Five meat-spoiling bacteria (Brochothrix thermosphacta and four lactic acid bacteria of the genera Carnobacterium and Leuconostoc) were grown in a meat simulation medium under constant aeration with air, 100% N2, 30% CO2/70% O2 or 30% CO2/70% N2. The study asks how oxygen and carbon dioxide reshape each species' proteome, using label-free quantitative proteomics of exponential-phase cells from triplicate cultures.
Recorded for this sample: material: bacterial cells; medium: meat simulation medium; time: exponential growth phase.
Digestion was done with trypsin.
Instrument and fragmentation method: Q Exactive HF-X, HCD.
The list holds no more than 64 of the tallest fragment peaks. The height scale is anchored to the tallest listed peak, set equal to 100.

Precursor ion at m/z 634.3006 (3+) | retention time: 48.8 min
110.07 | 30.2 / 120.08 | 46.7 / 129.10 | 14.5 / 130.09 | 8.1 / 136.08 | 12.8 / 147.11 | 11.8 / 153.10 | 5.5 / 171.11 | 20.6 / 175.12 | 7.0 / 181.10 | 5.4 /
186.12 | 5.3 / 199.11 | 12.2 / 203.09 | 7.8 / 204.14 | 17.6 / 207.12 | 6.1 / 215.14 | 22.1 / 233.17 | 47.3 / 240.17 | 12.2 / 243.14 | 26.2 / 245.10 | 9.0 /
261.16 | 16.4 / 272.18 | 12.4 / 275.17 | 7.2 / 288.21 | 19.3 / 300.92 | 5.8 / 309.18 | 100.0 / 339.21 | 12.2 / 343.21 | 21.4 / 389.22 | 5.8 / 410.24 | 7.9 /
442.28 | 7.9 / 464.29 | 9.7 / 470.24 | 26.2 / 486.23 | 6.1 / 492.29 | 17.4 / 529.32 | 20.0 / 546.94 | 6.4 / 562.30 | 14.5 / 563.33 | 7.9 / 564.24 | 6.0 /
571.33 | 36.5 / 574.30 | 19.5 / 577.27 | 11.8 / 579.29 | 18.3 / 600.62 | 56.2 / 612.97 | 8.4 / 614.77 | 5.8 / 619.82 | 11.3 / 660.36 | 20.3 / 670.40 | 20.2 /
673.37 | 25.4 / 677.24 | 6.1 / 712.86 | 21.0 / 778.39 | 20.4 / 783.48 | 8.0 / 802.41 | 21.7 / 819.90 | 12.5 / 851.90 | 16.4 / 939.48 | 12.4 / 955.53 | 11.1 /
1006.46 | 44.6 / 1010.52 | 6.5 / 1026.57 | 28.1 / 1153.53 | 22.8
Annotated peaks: 600.62 [y16+++]; 110.07 [H immonium]; 470.24 [y9++]; 673.37 [y7+]; 802.41 [y8+]; 712.86 [y13++]; 171.11 [a2+]; 574.30 [y6+]; 204.14 [y2+]; 851.90 [y15++]; 129.10 [y1-H2O+]; 562.30 [y11++]; 819.90 [y15-CH4SO++]; 939.48 [y9+]; 199.11 [b2+]; 147.11 [y1+]; 619.82 [y12++]; 612.97 [parent-CH4SO+++]; 130.09 [y1-NH3+]; 275.17 [y3+]; 1010.52 [y10+]; 614.77 [b10++]; 389.22 [y4+]; 181.10 [b2-H2O+]; 186.12 [y2-H2O+]
Candidates, best first:
1. TPM(+15.99)MWDIAHEVGQNAGK [fair, 70%]
2. TPMM(+15.99)WDIAHEVGQNAGK [speculative, 25%]
These differ only in where the modification sits.
Precursor neutral mass: 1899.880 Da